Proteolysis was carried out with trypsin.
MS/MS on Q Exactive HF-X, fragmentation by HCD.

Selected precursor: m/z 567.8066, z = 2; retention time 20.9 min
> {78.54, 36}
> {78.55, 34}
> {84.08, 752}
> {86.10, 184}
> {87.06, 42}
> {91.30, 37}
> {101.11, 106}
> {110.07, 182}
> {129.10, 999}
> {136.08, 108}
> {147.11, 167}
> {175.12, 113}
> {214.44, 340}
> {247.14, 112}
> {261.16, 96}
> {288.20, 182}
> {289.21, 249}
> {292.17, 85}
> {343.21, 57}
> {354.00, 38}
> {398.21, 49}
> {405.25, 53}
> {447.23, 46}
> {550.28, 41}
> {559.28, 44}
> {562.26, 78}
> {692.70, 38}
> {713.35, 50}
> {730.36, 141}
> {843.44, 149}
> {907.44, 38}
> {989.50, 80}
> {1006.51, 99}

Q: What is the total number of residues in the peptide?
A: 9 residues in total.

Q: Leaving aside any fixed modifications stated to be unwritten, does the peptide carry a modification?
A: No, none.

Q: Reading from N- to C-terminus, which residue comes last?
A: Lysine [K].

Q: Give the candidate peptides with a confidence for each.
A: KYIAFNHNK (very high)

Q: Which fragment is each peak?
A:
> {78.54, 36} none
> {78.55, 34} none
> {84.08, 752} imm K-NH3
> {86.10, 184} imm L/I
> {87.06, 42} imm N
> {91.30, 37} none
> {101.11, 106} a1
> {110.07, 182} imm H
> {129.10, 999} y1-H2O
> {136.08, 108} imm Y
> {147.11, 167} y1
> {175.12, 113} none
> {214.44, 340} none
> {247.14, 112} none
> {261.16, 96} y2
> {288.20, 182} none
> {289.21, 249} none
> {292.17, 85} b2
> {343.21, 57} none
> {354.00, 38} none
> {398.21, 49} y3
> {405.25, 53} b3
> {447.23, 46} none
> {550.28, 41} none
> {559.28, 44} precursor-NH3++
> {562.26, 78} none
> {692.70, 38} none
> {713.35, 50} none
> {730.36, 141} y6
> {843.44, 149} y7
> {907.44, 38} none
> {989.50, 80} y8-NH3
> {1006.51, 99} y8